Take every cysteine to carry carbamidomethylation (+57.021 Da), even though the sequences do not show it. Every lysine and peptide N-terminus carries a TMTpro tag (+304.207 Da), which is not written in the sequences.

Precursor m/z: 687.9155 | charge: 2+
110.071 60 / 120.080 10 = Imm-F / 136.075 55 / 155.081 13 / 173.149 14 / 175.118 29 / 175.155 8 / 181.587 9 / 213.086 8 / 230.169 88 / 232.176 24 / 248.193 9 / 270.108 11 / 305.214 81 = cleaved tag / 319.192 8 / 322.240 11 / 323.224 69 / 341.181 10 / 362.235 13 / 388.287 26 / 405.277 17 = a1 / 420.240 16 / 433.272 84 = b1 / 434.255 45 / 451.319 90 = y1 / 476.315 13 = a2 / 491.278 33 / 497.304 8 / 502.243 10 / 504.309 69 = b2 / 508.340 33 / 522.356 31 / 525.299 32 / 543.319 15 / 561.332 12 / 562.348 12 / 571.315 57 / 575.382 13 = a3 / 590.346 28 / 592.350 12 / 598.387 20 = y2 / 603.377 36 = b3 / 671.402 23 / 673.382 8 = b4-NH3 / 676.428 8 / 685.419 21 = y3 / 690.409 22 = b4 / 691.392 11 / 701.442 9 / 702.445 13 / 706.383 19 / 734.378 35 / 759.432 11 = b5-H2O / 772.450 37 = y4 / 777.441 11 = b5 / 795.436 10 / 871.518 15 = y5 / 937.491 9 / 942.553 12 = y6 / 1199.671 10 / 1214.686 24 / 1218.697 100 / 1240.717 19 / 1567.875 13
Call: QAVSSFK [0.99]
Modifications: only the fixed ones | Molecular formula: C50[13C]14H105N11[15N]4O17 | Error: +0.0 ppm | From protein: Dymeclin (Dym, Q8CHY3) | Protein positions: 306-312 | Protein's organism: Mus musculus

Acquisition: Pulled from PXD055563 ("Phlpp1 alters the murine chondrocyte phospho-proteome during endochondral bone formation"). organism=Mus musculus. Sample details: material: chondrocytes; extract: total protein (unenriched); fraction: 12. Protease: trypsin. Source instrument: Orbitrap Fusion Lumos.